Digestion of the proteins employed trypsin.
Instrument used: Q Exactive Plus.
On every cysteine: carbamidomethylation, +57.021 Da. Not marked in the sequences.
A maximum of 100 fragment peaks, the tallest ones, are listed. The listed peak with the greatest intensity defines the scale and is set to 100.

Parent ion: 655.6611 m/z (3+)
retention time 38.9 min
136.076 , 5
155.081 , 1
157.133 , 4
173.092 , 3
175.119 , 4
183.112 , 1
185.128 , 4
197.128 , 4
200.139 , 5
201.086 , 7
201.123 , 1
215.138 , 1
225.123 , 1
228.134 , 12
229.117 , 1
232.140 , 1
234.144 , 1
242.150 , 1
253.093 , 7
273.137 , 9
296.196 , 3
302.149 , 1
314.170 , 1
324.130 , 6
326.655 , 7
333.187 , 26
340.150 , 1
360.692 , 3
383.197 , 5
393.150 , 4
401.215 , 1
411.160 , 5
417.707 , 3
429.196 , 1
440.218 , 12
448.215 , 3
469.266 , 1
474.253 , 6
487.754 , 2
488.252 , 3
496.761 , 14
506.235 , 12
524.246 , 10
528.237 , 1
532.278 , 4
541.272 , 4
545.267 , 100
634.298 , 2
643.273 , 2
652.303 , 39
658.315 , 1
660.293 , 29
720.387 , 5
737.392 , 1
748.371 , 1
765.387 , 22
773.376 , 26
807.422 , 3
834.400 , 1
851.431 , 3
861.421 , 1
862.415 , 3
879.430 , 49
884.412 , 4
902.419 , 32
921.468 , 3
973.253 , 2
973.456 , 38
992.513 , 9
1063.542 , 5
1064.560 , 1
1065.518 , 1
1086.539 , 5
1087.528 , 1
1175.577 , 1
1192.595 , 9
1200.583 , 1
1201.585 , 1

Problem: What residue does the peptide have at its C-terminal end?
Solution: That is arginine (R).

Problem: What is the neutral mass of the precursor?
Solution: 1963.961 Da. Working: subtract the proton mass 1.00728 from the m/z, then multiply by 3.

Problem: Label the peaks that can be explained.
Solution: {"y1 +R": 175.12, "y2 +G": 232.14, "y3 +T": 333.19, "y4 +D": 448.22, "y5 +P": 545.27, "y5 2+": 273.14, "y6 +D": 660.29, "y7 +I": 773.38, "y8 +E": 902.42, "y9 +A": 973.46, "y10 +I": 1086.54, "y11 +N": 1200.58, "b2 +DH": 253.09, "b3 +A": 324.13, "b4 +S": 411.16, "b5 +I": 524.25, "b6 +Q": 652.30, "b6 2+": 326.66, "b7 +L": 765.39, "b7 2+": 383.20, "b8 +N": 879.43, "b8 2+": 440.22, "b9 +I": 992.51, "b9 2+": 496.76, "b10 +A": 1063.54, "b10 2+": 532.28, "b11 +E": 1192.60, "y5-NH3": 528.24, "y6-NH3": 643.27, "y8-H2O": 884.41, "b4-H2O": 393.15, "b5-H2O": 506.24, "b6-H2O": 634.30, "b8-H2O": 861.42, "b9-H2O 2+": 487.75, "b9-NH3 2+": 488.25, "b11-NH3": 1175.58, "a7": 737.39, "a8": 851.43, "internal IA-CO": 157.13, "internal AE-CO": 173.09, "internal SI-H2O": 183.11, "internal IA": 185.13, "internal LN-CO": 200.14, "internal AE": 201.09, "internal SI": 201.12, "internal LN": 228.13, "internal ID": 229.12, "internal IQ": 242.15, "internal IAE": 314.17, "internal AEID": 429.20, "y11 iso1": 1201.59}

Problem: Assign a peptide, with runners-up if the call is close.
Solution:
1. DHASIQLNIAEIDPDTGR (confidence 99%)

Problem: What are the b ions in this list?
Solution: b2, b3, b4, b5, b6, b7, b8, b9, b10 and b11.

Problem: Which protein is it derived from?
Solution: 40S ribosomal protein S21 (NEZAVI_LOCUS11274, A0A9P0HIL9), residues 28 to 45.

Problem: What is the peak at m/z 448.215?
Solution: The annotation at m/z 448.215 is y4, which stands for the last 4 residues (DTGR), charge 1+.

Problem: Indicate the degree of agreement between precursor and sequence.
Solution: The deviation from the calculated m/z of 655.6606 is +0.8 ppm.